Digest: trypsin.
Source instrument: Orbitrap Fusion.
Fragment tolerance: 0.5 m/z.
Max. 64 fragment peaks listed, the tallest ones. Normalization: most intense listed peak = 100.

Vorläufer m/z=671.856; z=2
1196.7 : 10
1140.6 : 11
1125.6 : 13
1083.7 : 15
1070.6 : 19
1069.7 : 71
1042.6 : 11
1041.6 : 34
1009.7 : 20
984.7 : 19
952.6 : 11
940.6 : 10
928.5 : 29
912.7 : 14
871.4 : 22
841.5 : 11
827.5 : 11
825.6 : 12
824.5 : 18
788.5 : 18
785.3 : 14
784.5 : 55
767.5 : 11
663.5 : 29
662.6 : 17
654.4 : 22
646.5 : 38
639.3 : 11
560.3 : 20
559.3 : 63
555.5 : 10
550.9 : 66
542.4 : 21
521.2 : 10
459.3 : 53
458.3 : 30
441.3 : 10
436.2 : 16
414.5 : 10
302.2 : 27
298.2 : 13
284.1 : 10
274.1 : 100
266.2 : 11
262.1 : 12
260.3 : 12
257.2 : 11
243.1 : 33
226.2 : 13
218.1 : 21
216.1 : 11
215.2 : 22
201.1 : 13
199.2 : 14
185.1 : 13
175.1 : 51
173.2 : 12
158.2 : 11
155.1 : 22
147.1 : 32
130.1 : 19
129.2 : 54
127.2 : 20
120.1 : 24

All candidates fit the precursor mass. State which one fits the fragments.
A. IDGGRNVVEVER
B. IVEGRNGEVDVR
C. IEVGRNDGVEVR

Choice C (IEVGRNDGVEVR). Matches (b and y ions) = 2 for A, 5 for B and 11 for C.

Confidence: 99%
Ions assigned: 175.1 y(1) +R | 274.1 y(2) +V | 559.3 y(5) +GVE | 788.5 y(7) +ND | 550.9 y(10) 2+ +VGR | 243.1 b(2) +IE | 784.5 b(7) | 841.5 b(8) +G | 940.6 b(9) +V | 1069.7 b(10) +E | 257.2 y(2)-NH3 | 767.5 b(7)-NH3 | 824.5 b(8)-NH3 | 215.2 a(2) | 1140.6 a(11) | 560.3 y(5) isotope | 785.3 b(7) isotope | 825.6 b(8)-NH3 isotope | 1070.6 b(10) isotope